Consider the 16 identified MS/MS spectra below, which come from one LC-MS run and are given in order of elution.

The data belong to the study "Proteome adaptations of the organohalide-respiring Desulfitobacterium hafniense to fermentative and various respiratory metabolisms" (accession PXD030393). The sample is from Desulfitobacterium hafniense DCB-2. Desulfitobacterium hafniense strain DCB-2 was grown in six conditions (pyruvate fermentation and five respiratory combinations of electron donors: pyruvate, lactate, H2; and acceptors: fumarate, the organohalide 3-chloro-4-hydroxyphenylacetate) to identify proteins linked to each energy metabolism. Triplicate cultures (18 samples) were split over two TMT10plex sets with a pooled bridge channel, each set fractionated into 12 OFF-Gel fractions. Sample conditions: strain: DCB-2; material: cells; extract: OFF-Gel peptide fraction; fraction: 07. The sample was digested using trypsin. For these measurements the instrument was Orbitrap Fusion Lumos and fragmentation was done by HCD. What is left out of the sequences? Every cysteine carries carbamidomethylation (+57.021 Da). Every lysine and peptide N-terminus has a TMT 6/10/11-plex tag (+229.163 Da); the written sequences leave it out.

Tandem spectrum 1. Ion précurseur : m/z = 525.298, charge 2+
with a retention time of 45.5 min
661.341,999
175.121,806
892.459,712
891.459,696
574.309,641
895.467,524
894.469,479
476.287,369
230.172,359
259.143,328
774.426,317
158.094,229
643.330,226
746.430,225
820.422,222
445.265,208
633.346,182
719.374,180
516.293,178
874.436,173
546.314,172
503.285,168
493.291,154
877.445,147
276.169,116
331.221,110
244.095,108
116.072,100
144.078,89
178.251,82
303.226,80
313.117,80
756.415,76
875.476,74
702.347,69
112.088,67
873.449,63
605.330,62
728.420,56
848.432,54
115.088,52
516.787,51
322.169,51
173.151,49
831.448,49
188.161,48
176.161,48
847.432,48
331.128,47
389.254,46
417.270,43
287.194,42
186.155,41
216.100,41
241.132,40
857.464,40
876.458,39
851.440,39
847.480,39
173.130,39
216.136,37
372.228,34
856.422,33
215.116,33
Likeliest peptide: TNESITR (0.99)
Calculated monoisotopic mass: 1048.5716 Da; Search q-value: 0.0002; Order taken from the database: none
What each peak is: 112.088: Imm-R-NH3; 158.094: y1-NH3; 175.121: y1; 216.100: int. NE-CO; 230.172: intact tag; 244.095: int. NE; 259.143: y2-NH3; 276.169: y2; 303.226: a1; 313.117: int. NES-H2O; 331.128: int. NES; 331.221: b1; 372.228: y3-NH3; 389.254: y3; 417.270: a2; 445.265: b2; 476.287: y4; 516.293: precursor-H2O²⁺; 516.787: precursor-NH3²⁺; 546.314: a3; 574.309: b3; 605.330: y5; 633.346: a4; 643.330: b4-H2O; 661.341: b4; 702.347: y6-NH3; 719.374: y6; 746.430: a5; 756.415: b5-H2O; 774.426: b5; 847.480: a6; 857.464: b6-H2O; 875.476: b6

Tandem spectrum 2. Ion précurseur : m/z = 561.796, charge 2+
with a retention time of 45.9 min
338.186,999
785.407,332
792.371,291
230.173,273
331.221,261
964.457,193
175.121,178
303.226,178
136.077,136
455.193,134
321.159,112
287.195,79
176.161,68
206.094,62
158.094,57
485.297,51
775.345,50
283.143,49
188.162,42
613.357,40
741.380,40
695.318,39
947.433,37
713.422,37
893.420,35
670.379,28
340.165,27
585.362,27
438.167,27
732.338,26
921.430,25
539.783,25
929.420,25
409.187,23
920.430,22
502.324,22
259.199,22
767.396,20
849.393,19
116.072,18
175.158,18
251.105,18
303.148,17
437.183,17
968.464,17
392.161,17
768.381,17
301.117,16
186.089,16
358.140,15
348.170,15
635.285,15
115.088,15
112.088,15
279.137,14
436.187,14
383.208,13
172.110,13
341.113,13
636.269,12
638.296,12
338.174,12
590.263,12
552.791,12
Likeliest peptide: TPGQGDYR (0.99)
Calculated monoisotopic mass: 1121.5668 Da; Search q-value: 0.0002; Order taken from the database: none
What each peak is: 112.088: Imm-R-NH3; 136.077: Imm-Y; 158.094: y1-NH3; 175.121: y1; 186.089: int. GQ; 230.173: intact tag; 283.143: int. PGQ; 301.117: int. QGD; 303.226: a1; 321.159: y2-NH3; 331.221: b1; 338.186: y2; 340.165: int. PGQG; 358.140: int. GQGD; 436.187: y3-NH3; 455.193: int. PGQGD; 485.297: b3; 552.791: precursor-H2O²⁺; 585.362: a4; 613.357: b4; 638.296: y5; 670.379: b5; 695.318: y6; 767.396: b6-H2O; 768.381: b6-NH3; 775.345: y7-NH3; 785.407: b6; 792.371: y7

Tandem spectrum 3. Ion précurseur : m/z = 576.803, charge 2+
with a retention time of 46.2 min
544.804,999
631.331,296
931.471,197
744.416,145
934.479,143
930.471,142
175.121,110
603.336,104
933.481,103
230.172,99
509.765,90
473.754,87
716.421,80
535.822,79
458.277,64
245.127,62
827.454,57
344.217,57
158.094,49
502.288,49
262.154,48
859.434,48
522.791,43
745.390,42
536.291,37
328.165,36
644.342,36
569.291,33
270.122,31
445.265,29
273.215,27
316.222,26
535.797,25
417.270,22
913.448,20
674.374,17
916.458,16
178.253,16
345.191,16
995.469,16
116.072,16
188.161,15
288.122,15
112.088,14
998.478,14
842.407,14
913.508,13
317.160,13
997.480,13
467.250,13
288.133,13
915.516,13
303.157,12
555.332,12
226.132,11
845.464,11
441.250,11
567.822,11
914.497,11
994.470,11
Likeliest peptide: NTGELM(+15.99)SR (0.99)
Calculated monoisotopic mass: 1151.5808 Da; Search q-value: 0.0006; Order taken from the database: none
What each peak is: 112.088: Imm-R-NH3; 158.094: y1-NH3; 175.121: y1; 230.172: intact tag; 245.127: y2-NH3; 262.154: y2; 288.122: int. TGE; 316.222: a1; 317.160: y5-H2O²⁺; 344.217: b1; 345.191: y3-CH4SO; 417.270: a2; 445.265: b2; 458.277: y4-CH4SO; 502.288: b3; 544.804: precursor-CH4SO²⁺; 603.336: a4; 631.331: b4; 644.342: y6-CH4SO; 716.421: a5; 744.416: b5; 745.390: y7-CH4SO; 827.454: b6-CH4SO

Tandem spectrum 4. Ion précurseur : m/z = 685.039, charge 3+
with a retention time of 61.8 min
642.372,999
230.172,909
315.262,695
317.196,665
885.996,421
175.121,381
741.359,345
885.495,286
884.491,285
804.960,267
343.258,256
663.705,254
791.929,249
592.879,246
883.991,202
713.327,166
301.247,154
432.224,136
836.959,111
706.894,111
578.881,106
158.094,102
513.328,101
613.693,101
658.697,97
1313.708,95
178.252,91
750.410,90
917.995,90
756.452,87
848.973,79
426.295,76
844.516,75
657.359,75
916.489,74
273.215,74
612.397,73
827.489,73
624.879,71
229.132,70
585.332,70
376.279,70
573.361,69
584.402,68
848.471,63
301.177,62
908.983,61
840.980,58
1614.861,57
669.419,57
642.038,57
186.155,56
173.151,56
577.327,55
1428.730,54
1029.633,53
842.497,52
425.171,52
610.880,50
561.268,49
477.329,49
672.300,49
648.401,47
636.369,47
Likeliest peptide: IM(+15.99)SVGSAKPM(+15.99)EDAAR (0.99)
Calculated monoisotopic mass: 2052.0749 Da; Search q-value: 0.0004; Order taken from the database: M2-S3, V4-K8, P9-M10
What each peak is: 158.094: y1-NH3; 175.121: y1; 229.132: y2-NH3; 230.172: intact tag; 315.262: a1; 317.196: y3; 343.258: b1; 426.295: b2-CH4SO; 432.224: y4; 513.328: b3-CH4SO; 561.268: y5; 573.361: int. GSAK; 577.327: b3; 612.397: b4-CH4SO; 624.879: b8²⁺; 663.705: precursor-CH4SO³⁺; 669.419: b5-CH4SO; 741.359: y7-CH4SO; 756.452: b6-CH4SO; 827.489: b7-CH4SO; 1313.708: y11-CH4SO

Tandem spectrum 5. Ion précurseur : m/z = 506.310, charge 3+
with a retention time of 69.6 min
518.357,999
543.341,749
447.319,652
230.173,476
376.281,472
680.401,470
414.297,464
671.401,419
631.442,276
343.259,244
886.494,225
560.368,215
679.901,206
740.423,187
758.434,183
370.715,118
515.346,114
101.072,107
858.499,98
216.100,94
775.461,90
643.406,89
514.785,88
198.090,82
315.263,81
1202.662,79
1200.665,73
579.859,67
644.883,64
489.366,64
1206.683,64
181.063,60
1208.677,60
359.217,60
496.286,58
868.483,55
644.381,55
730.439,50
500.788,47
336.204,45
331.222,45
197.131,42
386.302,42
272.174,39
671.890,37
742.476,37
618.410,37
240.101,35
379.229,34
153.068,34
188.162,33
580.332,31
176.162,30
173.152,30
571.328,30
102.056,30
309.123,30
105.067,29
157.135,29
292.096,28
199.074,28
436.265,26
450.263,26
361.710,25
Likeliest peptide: LAEQSQIAAK (0.90)
Calculated monoisotopic mass: 1515.9026 Da; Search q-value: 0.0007; Order taken from the database: none
What each peak is: 101.072: Imm-Q; 102.056: Imm-E; 198.090: int. QS-H2O; 216.100: int. QS; 230.173: intact tag; 315.263: a1; 343.259: b1; 376.281: y1; 386.302: a2; 414.297: b2; 447.319: y2; 515.346: a3; 518.357: y3; 543.341: b3; 631.442: y4; 643.406: a4; 671.401: b4; 730.439: a5; 740.423: b5-H2O; 742.476: y5-NH3; 758.434: b5; 858.499: a6; 868.483: b6-H2O; 886.494: b6

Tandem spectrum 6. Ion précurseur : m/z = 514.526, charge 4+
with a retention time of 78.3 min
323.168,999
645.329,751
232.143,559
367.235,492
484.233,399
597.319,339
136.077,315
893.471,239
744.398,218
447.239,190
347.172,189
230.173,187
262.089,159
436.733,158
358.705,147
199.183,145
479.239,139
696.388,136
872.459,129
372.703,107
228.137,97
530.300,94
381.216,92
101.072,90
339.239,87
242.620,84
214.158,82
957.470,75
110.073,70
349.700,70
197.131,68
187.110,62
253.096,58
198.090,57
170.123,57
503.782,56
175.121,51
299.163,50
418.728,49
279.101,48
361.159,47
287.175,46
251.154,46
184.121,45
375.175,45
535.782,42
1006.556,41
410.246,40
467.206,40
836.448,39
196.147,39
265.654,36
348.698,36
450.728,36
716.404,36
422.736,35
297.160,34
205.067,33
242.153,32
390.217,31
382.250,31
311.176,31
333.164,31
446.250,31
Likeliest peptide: HYDVQLIGGM(+15.99)VLHDGR (0.99)
Calculated monoisotopic mass: 2054.0570 Da; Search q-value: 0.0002; Order taken from the database: G9-M10
What each peak is: 101.072: Imm-Q; 110.073: Imm-H; 136.077: Imm-Y; 175.121: y1; 184.121: b1²⁺; 205.067: int. GM(+15.99); 214.158: int. QL-CO; 228.137: int. VQ; 230.173: intact tag; 232.143: y2; 242.153: int. QL; 242.620: y4²⁺; 251.154: int. LH; 253.096: int. HD; 262.089: int. GGM(+15.99); 265.654: b2²⁺; 279.101: int. YD; 299.163: y5²⁺; 323.168: b3²⁺; 339.239: a1; 347.172: y3; 348.698: y6²⁺; 361.159: int. GGM(+15.99)V; 367.235: b1; 372.703: b4²⁺; 375.175: int. IGGM(+15.99); 418.728: y8-CH4SO²⁺; 436.733: b5²⁺; 447.239: y9-CH4SO²⁺; 450.728: y8²⁺; 467.206: y4-NH3; 479.239: y9²⁺; 484.233: y4; 503.782: y10-CH4SO²⁺; 530.300: b2; 535.782: y10²⁺; 597.319: y5; 645.329: b3; 696.388: y6; 716.404: a4; 744.398: b4; 836.448: y8-CH4SO; 872.459: b5; 893.471: y9-CH4SO; 957.470: y9; 1006.556: y10-CH4SO

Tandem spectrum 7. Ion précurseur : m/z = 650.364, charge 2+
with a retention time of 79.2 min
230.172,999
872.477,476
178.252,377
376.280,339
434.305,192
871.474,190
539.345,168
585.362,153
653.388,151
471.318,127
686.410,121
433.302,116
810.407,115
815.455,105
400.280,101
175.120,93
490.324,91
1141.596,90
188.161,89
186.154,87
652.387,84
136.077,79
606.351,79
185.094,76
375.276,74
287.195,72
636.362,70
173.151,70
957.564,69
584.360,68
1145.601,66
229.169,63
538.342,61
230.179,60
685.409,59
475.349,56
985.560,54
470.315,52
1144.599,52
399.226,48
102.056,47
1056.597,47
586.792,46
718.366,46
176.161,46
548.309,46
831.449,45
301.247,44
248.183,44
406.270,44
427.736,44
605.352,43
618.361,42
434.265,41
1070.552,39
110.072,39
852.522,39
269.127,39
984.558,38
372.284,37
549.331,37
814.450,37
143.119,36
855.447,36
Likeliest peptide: GFNFDNK (0.90)
Calculated monoisotopic mass: 1298.7025 Da; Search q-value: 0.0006; Order taken from the database: none
What each peak is: 230.172: intact tag; 287.195: b1; 376.280: y1; 406.270: a2; 434.265: b2; 490.324: y2; 548.309: b3; 605.352: y3; 810.407: b5

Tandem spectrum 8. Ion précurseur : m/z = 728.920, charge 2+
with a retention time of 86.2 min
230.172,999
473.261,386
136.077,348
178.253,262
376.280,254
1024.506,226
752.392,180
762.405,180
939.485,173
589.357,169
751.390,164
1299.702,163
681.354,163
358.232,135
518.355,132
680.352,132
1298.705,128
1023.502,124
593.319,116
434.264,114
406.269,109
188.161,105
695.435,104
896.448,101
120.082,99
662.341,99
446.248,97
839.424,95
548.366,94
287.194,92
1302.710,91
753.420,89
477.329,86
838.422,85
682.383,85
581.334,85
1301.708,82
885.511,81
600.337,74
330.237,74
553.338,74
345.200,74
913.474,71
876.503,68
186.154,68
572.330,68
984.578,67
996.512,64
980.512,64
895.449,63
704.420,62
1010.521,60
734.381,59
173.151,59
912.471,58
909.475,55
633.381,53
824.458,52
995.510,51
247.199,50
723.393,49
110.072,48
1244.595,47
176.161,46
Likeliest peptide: GFFTAADAAK (0.99)
Calculated monoisotopic mass: 1455.8128 Da; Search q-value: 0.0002; Order taken from the database: none
What each peak is: 120.082: Imm-F; 230.172: intact tag; 287.194: b1; 376.280: y1; 406.269: a2; 434.264: b2; 518.355: y3; 553.338: a3; 581.334: b3; 633.381: y4; 682.383: b4; 704.420: y5; 753.420: b5; 824.458: b6; 876.503: y7; 939.485: b7; 1010.521: b8

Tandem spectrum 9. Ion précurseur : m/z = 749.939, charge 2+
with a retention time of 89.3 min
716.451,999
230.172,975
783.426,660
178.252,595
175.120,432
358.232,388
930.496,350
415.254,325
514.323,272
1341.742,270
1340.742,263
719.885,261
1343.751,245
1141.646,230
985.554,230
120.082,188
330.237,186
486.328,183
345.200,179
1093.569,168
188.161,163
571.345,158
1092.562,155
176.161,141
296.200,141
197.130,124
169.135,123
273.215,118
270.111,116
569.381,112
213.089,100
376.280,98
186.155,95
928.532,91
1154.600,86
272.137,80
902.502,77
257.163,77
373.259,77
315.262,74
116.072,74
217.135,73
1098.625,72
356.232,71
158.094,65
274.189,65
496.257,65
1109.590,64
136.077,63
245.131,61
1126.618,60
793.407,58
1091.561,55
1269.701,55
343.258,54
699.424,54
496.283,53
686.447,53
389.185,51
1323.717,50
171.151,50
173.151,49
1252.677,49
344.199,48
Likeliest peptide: QGVGPDFPVVVR (0.99)
Calculated monoisotopic mass: 1497.8507 Da; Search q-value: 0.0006; Order taken from the database: P5-D6, P8-V9
What each peak is: 120.082: Imm-F; 158.094: y1-NH3; 169.135: int. PV-CO; 175.120: y1; 197.130: int. PV; 213.089: int. PD; 217.135: int. FP-CO; 230.172: intact tag; 245.131: int. FP; 257.163: y2-NH3; 270.111: int. GPD; 274.189: y2; 296.200: int. PVV; 330.237: a1; 344.199: int. FPV; 356.232: y3-NH3; 358.232: b1; 373.259: y3; 415.254: b2; 486.328: a3; 514.323: b3; 569.381: y5; 571.345: b4; 699.424: y6-NH3; 716.451: y6; 783.426: b6; 902.502: a7; 928.532: y8; 930.496: b7; 985.554: y9; 1098.625: a9; 1109.590: b9-NH3; 1126.618: b9; 1141.646: y11

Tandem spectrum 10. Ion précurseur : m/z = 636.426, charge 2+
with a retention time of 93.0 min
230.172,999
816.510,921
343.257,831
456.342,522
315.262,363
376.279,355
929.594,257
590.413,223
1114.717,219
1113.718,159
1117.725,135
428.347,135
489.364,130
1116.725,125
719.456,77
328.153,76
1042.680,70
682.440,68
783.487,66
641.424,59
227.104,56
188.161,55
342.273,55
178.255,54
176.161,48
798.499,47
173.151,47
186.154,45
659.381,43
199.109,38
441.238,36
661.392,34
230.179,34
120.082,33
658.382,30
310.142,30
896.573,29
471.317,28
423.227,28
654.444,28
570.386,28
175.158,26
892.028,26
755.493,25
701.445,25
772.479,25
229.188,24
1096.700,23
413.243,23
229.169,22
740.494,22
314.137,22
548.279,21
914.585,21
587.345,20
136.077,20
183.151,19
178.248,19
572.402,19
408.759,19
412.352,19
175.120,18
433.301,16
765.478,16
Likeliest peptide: LLPETLK (0.99)
Calculated monoisotopic mass: 1270.8266 Da; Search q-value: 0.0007; Order taken from the database: none
What each peak is: 199.109: int. PE-CO; 227.104: int. PE; 230.172: intact tag; 310.142: int. PET-H2O; 315.262: a1; 328.153: int. PET; 343.257: b1; 376.279: y1; 408.759: y5²⁺; 428.347: a2; 441.238: int. LPET; 456.342: b2; 489.364: y2; 572.402: y3-H2O; 590.413: y3; 654.444: a4; 682.440: b4; 701.445: y4-H2O; 719.456: y4; 755.493: a5; 765.478: b5-H2O; 783.487: b5; 798.499: y5-H2O; 816.510: y5; 896.573: b6; 929.594: y6

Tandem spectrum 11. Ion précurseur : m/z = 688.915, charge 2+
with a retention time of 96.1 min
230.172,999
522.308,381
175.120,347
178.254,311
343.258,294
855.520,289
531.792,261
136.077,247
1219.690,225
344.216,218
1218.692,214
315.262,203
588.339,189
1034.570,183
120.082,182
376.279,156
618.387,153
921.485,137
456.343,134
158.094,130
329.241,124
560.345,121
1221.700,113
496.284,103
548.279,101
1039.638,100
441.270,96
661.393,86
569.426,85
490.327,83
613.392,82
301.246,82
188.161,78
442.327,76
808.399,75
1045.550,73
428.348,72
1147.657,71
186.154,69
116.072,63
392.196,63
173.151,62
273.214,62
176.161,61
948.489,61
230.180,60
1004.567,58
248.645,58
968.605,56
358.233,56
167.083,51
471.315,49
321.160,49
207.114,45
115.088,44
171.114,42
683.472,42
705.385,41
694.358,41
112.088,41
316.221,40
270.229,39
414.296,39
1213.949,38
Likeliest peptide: LLLNGDLAYR (0.99)
Calculated monoisotopic mass: 1375.8026 Da; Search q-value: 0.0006; Order taken from the database: G5-D6
What each peak is: 112.088: Imm-R-NH3; 136.077: Imm-Y; 158.094: y1-NH3; 175.120: y1; 230.172: intact tag; 315.262: a1; 321.160: y2-NH3; 343.258: b1; 392.196: y3-NH3; 428.348: a2; 456.343: b2; 522.308: y4; 569.426: b3; 683.472: b4; 694.358: y6; 808.399: y7; 855.520: b6; 921.485: y8; 968.605: b7; 1034.570: y9; 1039.638: b8

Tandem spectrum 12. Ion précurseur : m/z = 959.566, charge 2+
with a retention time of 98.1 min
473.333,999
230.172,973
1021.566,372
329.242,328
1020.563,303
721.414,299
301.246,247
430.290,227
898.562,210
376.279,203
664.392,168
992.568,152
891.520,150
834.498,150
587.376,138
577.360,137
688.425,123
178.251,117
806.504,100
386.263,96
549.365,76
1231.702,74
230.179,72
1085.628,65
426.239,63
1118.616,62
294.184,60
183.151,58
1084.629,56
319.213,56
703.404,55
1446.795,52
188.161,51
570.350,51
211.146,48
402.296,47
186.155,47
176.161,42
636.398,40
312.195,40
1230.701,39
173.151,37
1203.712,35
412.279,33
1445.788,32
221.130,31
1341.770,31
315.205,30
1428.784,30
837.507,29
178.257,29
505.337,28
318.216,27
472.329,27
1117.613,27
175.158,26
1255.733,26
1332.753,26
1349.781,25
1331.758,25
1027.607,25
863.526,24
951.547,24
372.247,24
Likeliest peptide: VTFSGLGEPLTNPK (0.99)
Calculated monoisotopic mass: 1917.0977 Da; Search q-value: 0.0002; Order taken from the database: none
What each peak is: 183.151: int. PL-CO; 211.146: int. PL; 230.172: intact tag; 294.184: int. PLT-H2O; 301.246: a1; 312.195: int. PLT; 329.242: b1; 376.279: y1; 402.296: a2; 412.279: b2-H2O; 426.239: int. PLTN; 430.290: b2; 473.333: y2; 549.365: a3; 570.350: y3-NH3; 577.360: b3; 587.376: y3; 636.398: a4; 664.392: b4; 688.425: y4; 703.404: b5-H2O; 721.414: b5; 806.504: a6; 834.498: b6; 863.526: a7; 891.520: b7; 898.562: y6; 992.568: a8; 1020.563: b8; 1021.566: b8 13C; 1027.607: y7; 1084.629: y8; 1085.628: y8 13C; 1117.613: b9; 1230.701: b10; 1331.758: b11; 1332.753: b11 13C; 1341.770: y11; 1445.788: b12; 1446.795: b12 13C

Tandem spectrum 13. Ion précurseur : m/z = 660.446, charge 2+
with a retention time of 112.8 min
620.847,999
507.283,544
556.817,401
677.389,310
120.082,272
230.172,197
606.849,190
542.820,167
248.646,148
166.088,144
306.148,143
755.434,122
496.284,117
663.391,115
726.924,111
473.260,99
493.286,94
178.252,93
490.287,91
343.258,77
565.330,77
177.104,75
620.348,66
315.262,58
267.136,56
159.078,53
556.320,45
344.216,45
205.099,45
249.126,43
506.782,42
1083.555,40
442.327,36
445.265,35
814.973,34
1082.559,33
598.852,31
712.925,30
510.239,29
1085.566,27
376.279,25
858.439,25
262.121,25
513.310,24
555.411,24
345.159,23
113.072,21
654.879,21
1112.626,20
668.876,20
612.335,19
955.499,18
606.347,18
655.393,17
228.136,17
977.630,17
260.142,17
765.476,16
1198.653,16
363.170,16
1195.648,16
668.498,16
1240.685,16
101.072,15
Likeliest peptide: IVILFEK (0.90)
Calculated monoisotopic mass: 1318.8630 Da; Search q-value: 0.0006; Order taken from the database: F5-E6
What each peak is: 120.082: Imm-F; 230.172: intact tag; 315.262: a1; 343.258: b1; 376.279: y1; 442.327: b2; 555.411: b3; 668.498: b4; 765.476: y4; 977.630: y6

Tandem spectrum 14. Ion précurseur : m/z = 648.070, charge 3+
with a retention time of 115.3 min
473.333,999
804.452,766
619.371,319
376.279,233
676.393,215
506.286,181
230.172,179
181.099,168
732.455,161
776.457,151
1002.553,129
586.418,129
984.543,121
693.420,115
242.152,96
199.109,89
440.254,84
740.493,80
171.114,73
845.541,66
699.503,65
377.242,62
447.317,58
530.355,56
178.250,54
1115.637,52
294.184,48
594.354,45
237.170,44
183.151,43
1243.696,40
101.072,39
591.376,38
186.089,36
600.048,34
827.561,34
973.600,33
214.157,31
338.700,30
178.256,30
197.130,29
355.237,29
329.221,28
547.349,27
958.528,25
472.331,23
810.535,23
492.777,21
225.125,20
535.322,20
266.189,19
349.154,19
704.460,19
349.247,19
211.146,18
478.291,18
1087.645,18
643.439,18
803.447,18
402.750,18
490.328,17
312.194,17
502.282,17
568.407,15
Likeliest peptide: FELGQPTLQLLPK (0.99)
Calculated monoisotopic mass: 1941.1705 Da; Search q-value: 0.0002; Order taken from the database: P6-T7
What each peak is: 101.072: Imm-Q; 171.114: int. LG; 181.099: int. PT-H2O; 183.151: int. LP-CO; 186.089: int. GQ; 199.109: int. PT; 211.146: int. LP; 214.157: int. LQ-CO; 230.172: intact tag; 237.170: y2²⁺; 242.152: int. LQ; 294.184: int. PTL-H2O; 312.194: int. PTL; 349.247: a1; 355.237: int. LQL; 376.279: y1; 377.242: b1; 440.254: int. QPTL; 473.333: y2; 478.291: a2; 506.286: b2; 568.407: y3-H2O; 586.418: y3; 591.376: a3; 619.371: b3; 676.393: b4; 699.503: y4; 776.457: a5; 804.452: b5; 810.535: y5-NH3; 827.561: y5; 984.543: b7-H2O; 1002.553: b7; 1087.645: a8; 1115.637: b8; 1243.696: b9

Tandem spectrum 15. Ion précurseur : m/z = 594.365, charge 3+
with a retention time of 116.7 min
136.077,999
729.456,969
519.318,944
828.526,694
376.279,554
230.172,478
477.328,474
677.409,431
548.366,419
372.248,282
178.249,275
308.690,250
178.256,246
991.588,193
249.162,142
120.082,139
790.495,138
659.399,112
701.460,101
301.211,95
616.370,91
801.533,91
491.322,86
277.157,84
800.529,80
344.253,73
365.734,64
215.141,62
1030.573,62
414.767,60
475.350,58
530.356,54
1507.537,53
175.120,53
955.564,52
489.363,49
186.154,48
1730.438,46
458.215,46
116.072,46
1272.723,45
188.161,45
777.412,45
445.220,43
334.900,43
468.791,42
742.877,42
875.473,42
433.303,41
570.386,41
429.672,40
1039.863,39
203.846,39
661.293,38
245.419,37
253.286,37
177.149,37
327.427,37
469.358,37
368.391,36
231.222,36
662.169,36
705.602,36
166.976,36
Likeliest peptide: AAFPLVYLEATK (0.99)
Calculated monoisotopic mass: 1780.0541 Da; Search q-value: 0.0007; Order taken from the database: none
What each peak is: 120.082: Imm-F; 136.077: Imm-Y; 230.172: intact tag; 249.162: int. YL-CO; 277.157: int. YL; 301.211: b1; 344.253: a2; 372.248: b2; 376.279: y1; 477.328: y2; 491.322: a3; 519.318: b3; 530.356: y3-H2O; 548.366: y3; 616.370: b4; 659.399: y4-H2O; 677.409: y4; 701.460: a5; 729.456: b5; 790.495: y5; 800.529: a6; 828.526: b6; 991.588: b7

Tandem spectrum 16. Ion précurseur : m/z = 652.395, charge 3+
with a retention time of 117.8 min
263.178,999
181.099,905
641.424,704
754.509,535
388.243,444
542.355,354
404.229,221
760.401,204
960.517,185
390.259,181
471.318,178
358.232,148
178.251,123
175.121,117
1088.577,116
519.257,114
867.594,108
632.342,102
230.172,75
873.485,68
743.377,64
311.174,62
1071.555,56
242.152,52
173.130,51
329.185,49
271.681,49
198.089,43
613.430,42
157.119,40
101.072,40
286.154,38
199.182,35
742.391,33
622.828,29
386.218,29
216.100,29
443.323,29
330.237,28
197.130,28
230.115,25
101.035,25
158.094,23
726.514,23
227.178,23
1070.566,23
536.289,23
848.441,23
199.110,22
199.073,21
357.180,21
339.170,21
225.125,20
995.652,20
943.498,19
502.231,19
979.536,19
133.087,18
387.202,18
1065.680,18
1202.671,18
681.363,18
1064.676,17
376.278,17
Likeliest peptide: QIAVLIQSIQLDTQR (0.99)
Calculated monoisotopic mass: 1954.1414 Da; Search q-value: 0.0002; Order taken from the database: T13-Q14
What each peak is: 101.072: Imm-Q; 158.094: y1-NH3; 175.121: y1; 198.089: int. QS-H2O; 199.182: int. LI-CO; 216.100: int. QS; 227.178: int. LI; 230.115: int. TQ; 230.172: intact tag; 242.152: int. IQ; 286.154: y2-NH3; 311.174: int. IQS-H2O; 329.185: int. IQS; 330.237: a1; 357.180: int. QLD; 358.232: b1; 386.218: y3-H2O; 387.202: y3-NH3; 404.229: y3; 443.323: a2; 471.318: b2; 502.231: y4-NH3; 519.257: y4; 542.355: b3; 613.430: a4; 632.342: y5; 641.424: b4; 726.514: a5; 742.391: y6-H2O; 743.377: y6-NH3; 754.509: b5; 760.401: y6; 867.594: b6; 873.485: y7; 943.498: y8-NH3; 960.517: y8; 995.652: b7; 1064.676: b8-H2O; 1065.680: b8-H2O 13C; 1070.566: y9-H2O; 1071.555: y9-NH3; 1088.577: y9